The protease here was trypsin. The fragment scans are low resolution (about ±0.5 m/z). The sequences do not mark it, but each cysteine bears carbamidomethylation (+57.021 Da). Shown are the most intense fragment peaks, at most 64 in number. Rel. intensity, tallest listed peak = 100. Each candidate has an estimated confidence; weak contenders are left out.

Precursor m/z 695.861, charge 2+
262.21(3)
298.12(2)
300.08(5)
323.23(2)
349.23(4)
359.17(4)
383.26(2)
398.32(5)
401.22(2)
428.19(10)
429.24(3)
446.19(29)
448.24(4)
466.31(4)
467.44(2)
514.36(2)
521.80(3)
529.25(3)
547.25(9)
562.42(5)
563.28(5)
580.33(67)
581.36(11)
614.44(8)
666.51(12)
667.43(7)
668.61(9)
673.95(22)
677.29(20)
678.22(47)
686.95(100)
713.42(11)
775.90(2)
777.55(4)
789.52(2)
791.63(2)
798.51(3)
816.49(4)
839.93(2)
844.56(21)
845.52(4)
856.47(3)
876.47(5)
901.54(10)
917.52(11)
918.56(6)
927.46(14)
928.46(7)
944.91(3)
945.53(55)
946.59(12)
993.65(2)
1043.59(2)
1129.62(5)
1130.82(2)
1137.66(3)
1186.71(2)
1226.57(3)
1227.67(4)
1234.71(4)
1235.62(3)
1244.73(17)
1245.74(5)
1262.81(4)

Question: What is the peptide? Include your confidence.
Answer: RPFNVVMTPSDK
Estimated confidence: 99%

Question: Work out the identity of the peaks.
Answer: y2 at 262.21; y3 at 349.23; b3-H2O at 383.26; b3 at 401.22; y4-H2O at 428.19; y4 at 446.19; y5-H2O at 529.25; y5 at 547.25; b5 at 614.44; y6 at 678.22; parent-H2O^2 at 686.95; b6 at 713.42; y7 at 777.55; a7 at 816.49; b7 at 844.56; b7 M+1 at 845.52; y8 at 876.47; a8 at 917.52; b8-H2O at 927.46; b8 at 945.53; b8 M+1 at 946.59; b10 at 1129.62; y10 at 1137.66; b11-H2O at 1226.57; b11-NH3 at 1227.67; y11 at 1234.71; y11 M+1 at 1235.62; b11 at 1244.73; b11 M+1 at 1245.74

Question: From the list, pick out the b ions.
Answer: b3, b5, b6, b7, b8, b10 and b11.